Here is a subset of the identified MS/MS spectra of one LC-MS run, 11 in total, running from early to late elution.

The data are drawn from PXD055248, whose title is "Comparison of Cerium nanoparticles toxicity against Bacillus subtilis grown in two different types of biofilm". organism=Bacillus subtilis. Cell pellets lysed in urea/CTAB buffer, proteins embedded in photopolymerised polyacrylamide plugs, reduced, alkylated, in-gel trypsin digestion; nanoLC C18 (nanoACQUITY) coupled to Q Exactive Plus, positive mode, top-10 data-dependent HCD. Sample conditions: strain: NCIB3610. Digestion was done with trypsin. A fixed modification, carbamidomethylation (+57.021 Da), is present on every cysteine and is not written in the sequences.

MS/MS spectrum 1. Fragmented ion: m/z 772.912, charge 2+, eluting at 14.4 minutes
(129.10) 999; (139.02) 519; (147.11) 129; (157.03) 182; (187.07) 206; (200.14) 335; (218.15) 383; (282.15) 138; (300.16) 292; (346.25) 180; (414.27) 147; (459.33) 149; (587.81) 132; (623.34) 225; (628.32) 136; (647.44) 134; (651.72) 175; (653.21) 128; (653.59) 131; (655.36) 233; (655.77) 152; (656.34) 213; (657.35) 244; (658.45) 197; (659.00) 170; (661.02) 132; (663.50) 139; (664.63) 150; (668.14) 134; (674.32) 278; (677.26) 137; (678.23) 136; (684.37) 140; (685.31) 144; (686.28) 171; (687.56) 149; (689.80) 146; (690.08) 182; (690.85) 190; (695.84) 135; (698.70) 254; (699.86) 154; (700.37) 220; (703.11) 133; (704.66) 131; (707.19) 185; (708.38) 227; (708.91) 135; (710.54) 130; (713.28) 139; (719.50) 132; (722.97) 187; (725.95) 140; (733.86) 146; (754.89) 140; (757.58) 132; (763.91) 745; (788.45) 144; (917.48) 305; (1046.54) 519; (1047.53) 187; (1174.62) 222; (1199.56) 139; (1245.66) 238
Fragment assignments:
mz,ion
147.11,y1
218.15,y2
346.25,y3
459.33,y4
788.45,y7
917.48,y8
1046.54,y9
1174.62,y10
587.81,y10^2
1245.66,y11
623.34,y11^2
708.38,y13^2
187.07,b2
300.16,b3
628.32,b6
1199.56,b11
699.86,b13^2
129.10,y1-H2O
200.14,y2-H2O
282.15,b3-H2O
690.85,b13-H2O^2
763.91,precursor-H2O^2
Sequence: EGIAKEEAEELKAK
Posterior probability: 0.99

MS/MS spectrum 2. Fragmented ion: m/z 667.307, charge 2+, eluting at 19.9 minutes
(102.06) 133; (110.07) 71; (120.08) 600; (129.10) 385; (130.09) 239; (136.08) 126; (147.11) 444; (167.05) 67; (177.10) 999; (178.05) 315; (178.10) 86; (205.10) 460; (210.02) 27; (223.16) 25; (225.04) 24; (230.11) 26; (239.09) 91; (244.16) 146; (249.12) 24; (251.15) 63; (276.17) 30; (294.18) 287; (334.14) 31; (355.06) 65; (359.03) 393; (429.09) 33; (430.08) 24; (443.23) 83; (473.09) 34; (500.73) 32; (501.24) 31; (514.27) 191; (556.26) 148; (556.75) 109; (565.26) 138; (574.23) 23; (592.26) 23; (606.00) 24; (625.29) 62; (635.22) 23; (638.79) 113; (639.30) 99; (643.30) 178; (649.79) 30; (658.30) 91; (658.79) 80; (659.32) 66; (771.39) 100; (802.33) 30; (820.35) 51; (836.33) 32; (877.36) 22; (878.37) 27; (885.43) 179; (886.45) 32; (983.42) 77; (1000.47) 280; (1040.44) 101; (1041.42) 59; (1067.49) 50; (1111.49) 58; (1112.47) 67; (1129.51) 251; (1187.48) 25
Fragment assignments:
mz,ion
147.11,y1
294.18,y2
514.27,y4
643.30,y5
771.39,y6
885.43,y7
443.23,y7^2
1000.47,y8
500.73,y8^2
1129.51,y9
565.26,y9^2
638.79,y10^2
205.10,b2
334.14,b3
820.35,b7
877.36,b8
1040.44,b9
1187.48,b10
129.10,y1-H2O
130.09,y1-NH3
276.17,y2-H2O
625.29,y5-H2O
1111.49,y9-H2O
1112.47,y9-NH3
556.26,y9-H2O^2
556.75,y9-NH3^2
802.33,b7-H2O
177.10,a2
658.30,precursor-H2O^2
658.79,precursor-NH3^2
102.06,imm(E)
120.08,imm(F)
136.08,imm(Y)
178.10,a2 M+1
Sequence: GFEDNKEGYFK
Posterior probability: 0.99

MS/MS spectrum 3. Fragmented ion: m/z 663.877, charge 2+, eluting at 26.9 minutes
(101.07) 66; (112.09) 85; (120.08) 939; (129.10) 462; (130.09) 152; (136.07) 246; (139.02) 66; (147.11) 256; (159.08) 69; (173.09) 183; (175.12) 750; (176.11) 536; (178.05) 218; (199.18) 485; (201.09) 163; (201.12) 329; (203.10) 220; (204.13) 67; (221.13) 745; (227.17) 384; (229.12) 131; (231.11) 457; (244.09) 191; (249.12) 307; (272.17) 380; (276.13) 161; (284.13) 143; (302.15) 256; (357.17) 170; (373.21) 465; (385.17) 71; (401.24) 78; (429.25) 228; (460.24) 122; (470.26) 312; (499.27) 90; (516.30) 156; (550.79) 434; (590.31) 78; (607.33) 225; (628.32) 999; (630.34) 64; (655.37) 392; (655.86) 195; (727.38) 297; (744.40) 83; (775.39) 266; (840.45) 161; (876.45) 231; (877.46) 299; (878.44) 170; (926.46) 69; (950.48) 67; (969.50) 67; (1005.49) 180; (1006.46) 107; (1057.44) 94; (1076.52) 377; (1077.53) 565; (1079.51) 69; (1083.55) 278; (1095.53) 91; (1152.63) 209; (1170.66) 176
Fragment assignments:
mz,ion
175.12,y1
516.30,y4
744.40,y6
429.25,y7^2
550.79,y9^2
607.33,y10^2
227.17,b2
470.26,b4
1152.63,b10
499.27,y4-NH3
628.32,y5-NH3
727.38,y6-NH3
840.45,y7-NH3
969.50,y8-NH3
1083.55,y9-NH3
199.18,a2
655.37,precursor-NH3^2
357.17,int(LNE)
112.09,imm(R-NH3)
Sequence: LLNEIVENARR
Posterior probability: 0.99
Likely co-fragmented peptide: FTAETFPASPEK (2+), giving y1 147.11, b2 249.12, y3 373.21, y4 460.24, y8 876.45, y9 1005.49, y10 1076.52

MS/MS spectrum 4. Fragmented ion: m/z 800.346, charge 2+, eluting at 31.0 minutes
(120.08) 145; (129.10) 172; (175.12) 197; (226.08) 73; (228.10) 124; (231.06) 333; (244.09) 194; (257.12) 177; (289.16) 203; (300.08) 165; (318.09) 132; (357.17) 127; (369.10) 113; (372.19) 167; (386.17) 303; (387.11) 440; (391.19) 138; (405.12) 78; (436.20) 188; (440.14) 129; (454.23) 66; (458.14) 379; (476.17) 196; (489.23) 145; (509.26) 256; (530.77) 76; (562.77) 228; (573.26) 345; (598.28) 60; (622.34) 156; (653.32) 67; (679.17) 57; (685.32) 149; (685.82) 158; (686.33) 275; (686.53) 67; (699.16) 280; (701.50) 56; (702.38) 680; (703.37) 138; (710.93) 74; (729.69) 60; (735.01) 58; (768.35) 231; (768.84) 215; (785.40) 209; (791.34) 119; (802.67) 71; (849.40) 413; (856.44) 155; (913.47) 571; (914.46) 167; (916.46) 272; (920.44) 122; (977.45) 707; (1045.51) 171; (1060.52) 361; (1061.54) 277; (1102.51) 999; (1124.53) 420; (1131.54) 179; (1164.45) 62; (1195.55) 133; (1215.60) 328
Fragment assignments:
mz,ion
175.12,y1
289.16,y3
436.20,y4
573.26,y5
686.33,y6
849.40,y7
920.44,y8
977.45,y9
489.23,y9^2
1124.53,y10
562.77,y10^2
1195.55,y11
598.28,y11^2
685.32,y13^2
231.06,b2
318.09,b3
405.12,b4
476.17,b5
622.34,y6-CH4SO
785.40,y7-CH4SO
856.44,y8-CH4SO
530.77,y10-CH4SO^2
653.32,y13-CH4SO^2
300.08,b3-H2O
387.11,b4-H2O
458.14,b5-H2O
768.35,precursor-CH4SO^2
791.34,precursor-H2O^2
120.08,imm(F)
Sequence: DDSSAFGAYLHM[Oxidation]GGR
Posterior probability: 0.99
Likely co-fragmented peptide: AANELGEDVPTISER (2+), giving b3 257.12, b4 386.17, y3 391.19, y9 1045.51

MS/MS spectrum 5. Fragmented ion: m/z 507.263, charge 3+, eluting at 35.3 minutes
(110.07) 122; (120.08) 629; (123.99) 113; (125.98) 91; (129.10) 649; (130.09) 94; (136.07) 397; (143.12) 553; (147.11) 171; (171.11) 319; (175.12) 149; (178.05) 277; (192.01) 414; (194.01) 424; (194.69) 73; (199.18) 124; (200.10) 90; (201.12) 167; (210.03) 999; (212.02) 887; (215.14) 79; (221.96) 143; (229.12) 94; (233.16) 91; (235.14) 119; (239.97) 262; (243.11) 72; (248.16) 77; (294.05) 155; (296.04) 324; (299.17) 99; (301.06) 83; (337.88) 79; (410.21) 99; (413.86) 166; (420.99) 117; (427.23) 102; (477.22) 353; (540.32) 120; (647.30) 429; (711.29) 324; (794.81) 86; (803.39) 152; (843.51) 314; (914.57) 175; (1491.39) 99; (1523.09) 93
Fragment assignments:
mz,ion
175.12,y1
477.22,y4
711.29,y6
171.11,b2
427.23,b5
540.32,b6
647.30,y6-CH4SO
803.39,y8-CH4SO
410.21,b5-NH3
143.12,a2
Sequence: LGANAILGVSM[Oxidation]ACAR
Posterior probability: 0.90

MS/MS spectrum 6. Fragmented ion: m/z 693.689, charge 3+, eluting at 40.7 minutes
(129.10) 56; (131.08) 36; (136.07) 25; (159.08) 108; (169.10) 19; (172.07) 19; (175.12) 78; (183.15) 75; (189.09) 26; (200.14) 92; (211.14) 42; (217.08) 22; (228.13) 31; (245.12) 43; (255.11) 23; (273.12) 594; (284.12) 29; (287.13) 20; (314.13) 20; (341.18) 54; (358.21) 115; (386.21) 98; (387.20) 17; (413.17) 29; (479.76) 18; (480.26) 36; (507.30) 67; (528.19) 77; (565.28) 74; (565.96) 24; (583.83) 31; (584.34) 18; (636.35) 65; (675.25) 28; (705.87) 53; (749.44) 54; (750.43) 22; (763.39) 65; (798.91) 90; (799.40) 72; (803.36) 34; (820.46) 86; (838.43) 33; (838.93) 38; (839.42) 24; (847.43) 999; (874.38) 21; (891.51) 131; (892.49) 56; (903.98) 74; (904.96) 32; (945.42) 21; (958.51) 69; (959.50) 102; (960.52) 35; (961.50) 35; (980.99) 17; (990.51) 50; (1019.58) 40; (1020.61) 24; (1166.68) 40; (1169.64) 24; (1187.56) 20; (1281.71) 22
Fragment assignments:
mz,ion
175.12,y1
507.30,y4
636.35,y5
749.44,y6
820.46,y7
891.51,y8
1019.58,y9
1166.68,y10
583.83,y10^2
1281.71,y11
705.87,y12^2
763.39,y13^2
798.91,y14^2
847.43,y15^2
903.98,y16^2
159.08,b2
273.12,b3
386.21,b4
838.43,y15-H2O^2
838.93,y15-NH3^2
980.99,y18-NH3^2
255.11,b3-H2O
131.08,a2
245.12,a3
358.21,a4
169.10,int(PA)
172.07,int(GN)
183.15,int(LP-CO)
200.14,int(KA)
211.14,int(LP)
228.13,int(NL)
284.12,int(PAD)
413.17,int(PADE)
528.19,int(PADED)
Sequence: TGNLPADEDFKAAIEGFKR
Posterior probability: 0.99

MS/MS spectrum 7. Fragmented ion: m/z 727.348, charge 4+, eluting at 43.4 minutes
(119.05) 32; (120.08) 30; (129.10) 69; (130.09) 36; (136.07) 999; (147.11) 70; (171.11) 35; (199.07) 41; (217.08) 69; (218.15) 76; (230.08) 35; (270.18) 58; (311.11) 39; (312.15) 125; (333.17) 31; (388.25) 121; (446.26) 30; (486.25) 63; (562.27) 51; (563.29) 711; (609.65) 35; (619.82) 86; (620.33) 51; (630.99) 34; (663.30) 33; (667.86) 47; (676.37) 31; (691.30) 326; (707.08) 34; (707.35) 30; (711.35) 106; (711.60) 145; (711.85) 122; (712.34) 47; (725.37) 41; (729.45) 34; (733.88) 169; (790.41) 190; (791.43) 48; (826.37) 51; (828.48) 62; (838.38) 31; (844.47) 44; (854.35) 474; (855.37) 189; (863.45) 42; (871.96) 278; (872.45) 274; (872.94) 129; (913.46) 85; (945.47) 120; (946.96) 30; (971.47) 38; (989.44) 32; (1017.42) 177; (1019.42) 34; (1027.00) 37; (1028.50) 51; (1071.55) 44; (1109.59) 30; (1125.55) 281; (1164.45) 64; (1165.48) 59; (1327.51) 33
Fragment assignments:
mz,ion
147.11,y1
218.15,y2
388.25,y4
729.45,y7
844.47,y8
676.37,y12^2
733.88,y13^2
790.41,y14^2
871.96,y15^2
945.47,y16^2
1027.00,y17^2
562.27,b4
691.30,b5
854.35,b6
1017.42,b7
1164.45,b8
1327.51,b9
129.10,y1-H2O
130.09,y1-NH3
486.25,y5-NH3
667.86,y12-NH3^2
725.37,y13-NH3^2
863.45,y15-NH3^2
913.46,y16-CH4SO^2
826.37,a6
711.35,precursor-CH4SO^4
171.11,int(GI)
311.11,int(YM[Oxidation])
120.08,imm(F)
136.07,imm(Y)
711.60,precursor-CH4SO^4 M+1
711.85,precursor-CH4SO^4 M+2
Sequence: RFEEEYYM[Oxidation]YLDQNHKDLLDGIAK
Posterior probability: 0.99

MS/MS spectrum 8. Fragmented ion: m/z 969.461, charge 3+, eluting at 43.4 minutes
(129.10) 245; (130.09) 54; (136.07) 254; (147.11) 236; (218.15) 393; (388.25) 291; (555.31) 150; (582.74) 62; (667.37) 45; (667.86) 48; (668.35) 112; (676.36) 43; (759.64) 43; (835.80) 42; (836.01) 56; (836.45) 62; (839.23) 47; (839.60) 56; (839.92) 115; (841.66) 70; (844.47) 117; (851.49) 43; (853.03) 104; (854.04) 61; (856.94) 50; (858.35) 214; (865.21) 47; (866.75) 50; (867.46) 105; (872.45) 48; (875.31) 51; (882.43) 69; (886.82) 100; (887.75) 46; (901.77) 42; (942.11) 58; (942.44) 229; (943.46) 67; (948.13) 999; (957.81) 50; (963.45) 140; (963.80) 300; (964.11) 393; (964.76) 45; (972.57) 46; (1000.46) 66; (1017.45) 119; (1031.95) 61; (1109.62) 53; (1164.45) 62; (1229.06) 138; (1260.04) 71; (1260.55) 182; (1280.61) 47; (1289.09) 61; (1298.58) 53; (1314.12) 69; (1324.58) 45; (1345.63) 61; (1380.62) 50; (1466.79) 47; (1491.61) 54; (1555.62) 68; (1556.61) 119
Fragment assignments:
mz,ion
147.11,y1
218.15,y2
388.25,y4
844.47,y8
972.57,y9
1109.62,y10
555.31,y10^2
676.36,y12^2
1466.79,y13
1017.45,b7
1164.45,b8
582.74,b8^2
1555.62,b11
1031.95,b15^2
1260.04,b19^2
1380.62,b22^2
129.10,y1-H2O
130.09,y1-NH3
667.37,y12-H2O^2
667.86,y12-NH3^2
1229.06,y20-NH3^2
963.45,precursor-H2O^3
963.80,precursor-NH3^3
136.07,imm(Y)
1260.55,b19^2 M+1
Sequence: RFEEEYYM[Oxidation]YLDQNHKDLLDGIAK
Posterior probability: 0.90

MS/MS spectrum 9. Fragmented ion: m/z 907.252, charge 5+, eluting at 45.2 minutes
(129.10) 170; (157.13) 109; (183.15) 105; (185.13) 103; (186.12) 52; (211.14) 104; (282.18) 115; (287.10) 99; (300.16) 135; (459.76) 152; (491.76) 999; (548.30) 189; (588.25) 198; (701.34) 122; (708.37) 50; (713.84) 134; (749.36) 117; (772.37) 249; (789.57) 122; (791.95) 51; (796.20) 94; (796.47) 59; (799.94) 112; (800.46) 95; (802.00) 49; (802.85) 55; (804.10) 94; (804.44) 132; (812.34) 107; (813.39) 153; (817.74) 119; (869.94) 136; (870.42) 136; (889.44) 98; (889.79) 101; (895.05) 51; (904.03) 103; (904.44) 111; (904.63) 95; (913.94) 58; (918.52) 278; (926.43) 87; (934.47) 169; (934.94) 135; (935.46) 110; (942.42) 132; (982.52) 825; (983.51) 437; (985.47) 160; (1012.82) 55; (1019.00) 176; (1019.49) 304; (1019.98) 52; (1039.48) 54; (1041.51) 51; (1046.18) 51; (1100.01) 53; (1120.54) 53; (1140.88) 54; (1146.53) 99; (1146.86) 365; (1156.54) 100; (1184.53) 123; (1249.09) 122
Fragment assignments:
mz,ion
588.25,y4
701.34,y5
772.37,y6
982.52,y8
491.76,y8^2
548.30,y9^2
913.94,y16^2
1019.00,y18^2
817.74,y22^3
870.42,y38^5
185.13,b2
300.16,b3
1184.53,b10
713.84,b12^2
749.36,b13^2
813.39,b14^2
869.94,b15^2
934.47,b16^2
1041.51,b18^2
1146.53,b31^3
459.76,y8-CH4SO^2
157.13,a2
183.15,int(PI-CO)
186.12,int(GK)
211.14,int(PI)
282.18,int(PLA)
287.10,int(DNG)
1019.49,y18^2 M+1
1146.86,b31^3 M+1
Sequence: LADLM[Oxidation]EEHKTELAQLETLDNGKPINETTNGDIPLAIEHM[Oxidation]R
Posterior probability: 0.90

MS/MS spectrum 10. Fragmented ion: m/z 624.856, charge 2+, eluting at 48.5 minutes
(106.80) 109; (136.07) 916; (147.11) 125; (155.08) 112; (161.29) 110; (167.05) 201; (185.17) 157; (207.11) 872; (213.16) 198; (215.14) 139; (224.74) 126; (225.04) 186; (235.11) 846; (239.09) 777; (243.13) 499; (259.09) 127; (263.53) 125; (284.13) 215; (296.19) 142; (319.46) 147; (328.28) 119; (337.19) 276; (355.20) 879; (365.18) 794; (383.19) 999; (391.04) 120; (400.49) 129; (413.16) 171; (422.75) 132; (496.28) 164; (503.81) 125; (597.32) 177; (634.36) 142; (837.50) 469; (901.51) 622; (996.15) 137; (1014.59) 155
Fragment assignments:
mz,ion
147.11,y1
634.36,y5
422.75,y7^2
901.51,y8
1014.59,y9
235.11,b2
207.11,a2
136.07,imm(Y)
Sequence: YALGPLLNIM[Oxidation]K
Posterior probability: 0.99

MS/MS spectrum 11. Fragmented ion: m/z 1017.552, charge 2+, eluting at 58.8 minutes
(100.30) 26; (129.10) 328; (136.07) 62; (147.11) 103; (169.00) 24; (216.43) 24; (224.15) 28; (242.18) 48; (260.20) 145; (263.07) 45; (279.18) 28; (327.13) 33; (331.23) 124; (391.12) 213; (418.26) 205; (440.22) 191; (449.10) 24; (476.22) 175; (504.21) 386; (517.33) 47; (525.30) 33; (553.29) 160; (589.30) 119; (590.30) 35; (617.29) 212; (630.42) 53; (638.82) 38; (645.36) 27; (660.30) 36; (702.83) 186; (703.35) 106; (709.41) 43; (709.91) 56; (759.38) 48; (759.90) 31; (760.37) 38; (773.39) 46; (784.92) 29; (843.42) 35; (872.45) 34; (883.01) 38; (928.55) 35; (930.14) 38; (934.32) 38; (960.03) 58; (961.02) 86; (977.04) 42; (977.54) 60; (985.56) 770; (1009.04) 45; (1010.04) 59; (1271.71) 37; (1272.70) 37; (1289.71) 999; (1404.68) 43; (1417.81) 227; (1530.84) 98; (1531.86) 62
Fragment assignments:
mz,ion
147.11,y1
260.20,y2
331.23,y3
418.26,y4
517.33,y5
630.42,y6
1289.71,y12
645.36,y12^2
1417.81,y13
709.41,y13^2
960.03,y18^2
263.07,b2
391.12,b4
504.21,b5
617.29,b6
1404.68,b13
702.83,b13^2
759.38,b14^2
129.10,y1-H2O
242.18,y2-H2O
1271.71,y12-H2O
1272.70,y12-NH3
327.13,b4-CH4SO
440.22,b5-CH4SO
977.54,b10-CH4SO
843.42,b16-H2O^2
476.22,a5
589.30,a6
1009.04,precursor-NH3^2
660.30,int(PQAAYE)
136.07,imm(Y)
709.91,y13^2 M+1
Sequence: DM[Oxidation]AGLLKPQAAYELVSALK
Posterior probability: 0.99